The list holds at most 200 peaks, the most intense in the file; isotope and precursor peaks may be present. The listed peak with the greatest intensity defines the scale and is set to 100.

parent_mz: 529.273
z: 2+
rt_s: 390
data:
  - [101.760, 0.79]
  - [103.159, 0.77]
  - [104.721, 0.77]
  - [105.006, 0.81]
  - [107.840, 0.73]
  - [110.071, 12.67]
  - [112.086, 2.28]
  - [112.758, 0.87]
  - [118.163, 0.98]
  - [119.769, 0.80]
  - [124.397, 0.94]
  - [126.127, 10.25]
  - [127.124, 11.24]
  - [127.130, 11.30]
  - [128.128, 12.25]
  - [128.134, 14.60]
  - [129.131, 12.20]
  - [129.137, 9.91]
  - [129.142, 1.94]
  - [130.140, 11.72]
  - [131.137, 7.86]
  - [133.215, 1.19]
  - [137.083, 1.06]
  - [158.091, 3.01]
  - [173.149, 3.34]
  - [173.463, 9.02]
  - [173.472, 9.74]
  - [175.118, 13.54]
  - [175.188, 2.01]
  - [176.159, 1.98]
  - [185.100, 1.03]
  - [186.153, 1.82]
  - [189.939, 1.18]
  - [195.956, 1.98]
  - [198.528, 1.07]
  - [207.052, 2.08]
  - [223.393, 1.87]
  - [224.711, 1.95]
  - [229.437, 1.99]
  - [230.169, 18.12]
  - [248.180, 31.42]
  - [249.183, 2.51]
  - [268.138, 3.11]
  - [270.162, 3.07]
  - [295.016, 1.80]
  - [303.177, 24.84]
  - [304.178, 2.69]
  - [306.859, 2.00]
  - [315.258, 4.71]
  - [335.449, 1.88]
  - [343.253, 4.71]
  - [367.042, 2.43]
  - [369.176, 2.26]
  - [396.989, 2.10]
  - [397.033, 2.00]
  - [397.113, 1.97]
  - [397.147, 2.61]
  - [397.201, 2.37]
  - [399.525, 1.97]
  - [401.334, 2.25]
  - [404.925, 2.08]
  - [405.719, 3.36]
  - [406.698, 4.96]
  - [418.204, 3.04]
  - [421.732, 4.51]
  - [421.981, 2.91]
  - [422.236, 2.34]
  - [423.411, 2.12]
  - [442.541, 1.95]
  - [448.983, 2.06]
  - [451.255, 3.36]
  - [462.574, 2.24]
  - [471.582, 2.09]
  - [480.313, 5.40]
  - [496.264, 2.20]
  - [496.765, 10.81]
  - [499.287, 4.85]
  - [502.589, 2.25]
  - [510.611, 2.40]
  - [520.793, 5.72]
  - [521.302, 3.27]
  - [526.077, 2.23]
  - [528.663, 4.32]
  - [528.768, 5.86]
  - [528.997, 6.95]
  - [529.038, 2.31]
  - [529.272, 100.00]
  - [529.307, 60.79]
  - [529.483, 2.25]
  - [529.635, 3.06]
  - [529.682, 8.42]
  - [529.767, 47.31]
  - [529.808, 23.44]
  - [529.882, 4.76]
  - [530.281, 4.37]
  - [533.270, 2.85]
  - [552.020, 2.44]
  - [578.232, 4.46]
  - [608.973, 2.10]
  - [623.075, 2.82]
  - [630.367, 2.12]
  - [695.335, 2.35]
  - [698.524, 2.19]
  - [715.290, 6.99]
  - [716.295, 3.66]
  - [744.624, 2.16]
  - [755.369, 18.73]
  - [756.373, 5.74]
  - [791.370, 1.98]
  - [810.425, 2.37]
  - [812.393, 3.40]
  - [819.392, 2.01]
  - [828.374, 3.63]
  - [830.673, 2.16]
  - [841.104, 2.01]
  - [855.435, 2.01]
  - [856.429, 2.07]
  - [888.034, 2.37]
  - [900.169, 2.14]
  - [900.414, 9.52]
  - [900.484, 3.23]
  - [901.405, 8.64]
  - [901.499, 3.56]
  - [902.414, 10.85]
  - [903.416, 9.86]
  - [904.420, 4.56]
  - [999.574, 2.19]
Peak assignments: 175.118: y1 +R, 303.177: y3 +GA, 418.204: y4 +D, 578.232: y5 +C(+57.02), 715.290: y6 +H, 343.253: b1 +(+229.16)-L, 480.313: b2 +H, 755.369: b4 +C(+57.02)D, 812.393: b5 +G, 406.698: b5²⁺, 158.091: y1-NH3, 315.258: a1, 529.272: precursor²⁺, 110.071: imm. H, 112.086: imm. R-NH3, 230.169: cleaved tag, 126.127: tag reporter, 127.124: tag reporter, 127.130: tag reporter, 128.128: tag reporter, 128.134: tag reporter, 129.131: tag reporter, 129.137: tag reporter, 129.142: tag reporter, 130.140: tag reporter, 131.137: tag reporter, 304.178: y3 M+1, 716.295: y6 M+1, 756.373: b4 M+1
Proposed sequence: (+229.16)-LHC(+57.02)DGAR 99%
Molecular formula: C40[13C]4H73N14[15N]O13S | Stretches of unproven order: none

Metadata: The sample originates from Thermochaetoides thermophila. The sample: strain: CGMCC 3.17990; material: mycelium; medium: CCM medium; time: 3 days growth; temperature: 30, 50 and 55 °C mixed in one TMT set; fraction: 16. Protease used: trypsin. Instrument: Q Exactive Plus; fragmentation: HCD.